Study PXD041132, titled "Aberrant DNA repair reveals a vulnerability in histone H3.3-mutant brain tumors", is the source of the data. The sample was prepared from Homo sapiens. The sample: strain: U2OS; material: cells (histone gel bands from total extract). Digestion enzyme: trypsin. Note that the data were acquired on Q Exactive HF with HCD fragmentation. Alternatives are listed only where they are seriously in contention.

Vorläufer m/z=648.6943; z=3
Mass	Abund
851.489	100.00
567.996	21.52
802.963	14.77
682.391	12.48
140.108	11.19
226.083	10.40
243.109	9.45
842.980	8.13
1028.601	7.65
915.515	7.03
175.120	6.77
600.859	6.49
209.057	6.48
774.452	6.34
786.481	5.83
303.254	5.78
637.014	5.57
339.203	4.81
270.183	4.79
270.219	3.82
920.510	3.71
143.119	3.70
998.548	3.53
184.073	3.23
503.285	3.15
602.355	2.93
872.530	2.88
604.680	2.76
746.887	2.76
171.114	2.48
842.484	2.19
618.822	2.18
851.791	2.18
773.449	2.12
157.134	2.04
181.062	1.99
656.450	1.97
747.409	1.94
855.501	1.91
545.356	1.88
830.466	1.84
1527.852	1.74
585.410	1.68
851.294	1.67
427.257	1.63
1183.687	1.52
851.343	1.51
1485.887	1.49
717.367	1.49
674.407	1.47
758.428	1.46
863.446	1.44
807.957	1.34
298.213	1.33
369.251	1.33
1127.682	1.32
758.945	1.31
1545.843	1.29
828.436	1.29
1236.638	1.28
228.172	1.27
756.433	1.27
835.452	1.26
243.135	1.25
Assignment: NQPGK[+56.0262]YSQLVVETIRR
Confidence: 90%
Calculated monoisotopic mass: 1943.0589 Da; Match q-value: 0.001; Protein: Histone H1.10 (H1-10, Q92522)
Explained peaks:
175.120 y1 +R
545.356 y4 +TIR
872.530 y7 +VVE
600.859 y10++ +SQL
682.391 y11++ +Y
774.452 y12++ +K[+56.0262]
802.963 y13++ +G
851.489 y14++ +P
567.996 y14+++
915.515 y15++ +Q
243.109 b2 +NQ
756.433 y6-NH3
855.501 y7-NH3
1183.687 y10-NH3
842.484 y14-H2O++
842.980 y14-NH3++
226.083 b2-NH3
339.203 int. PGK[+56.0262]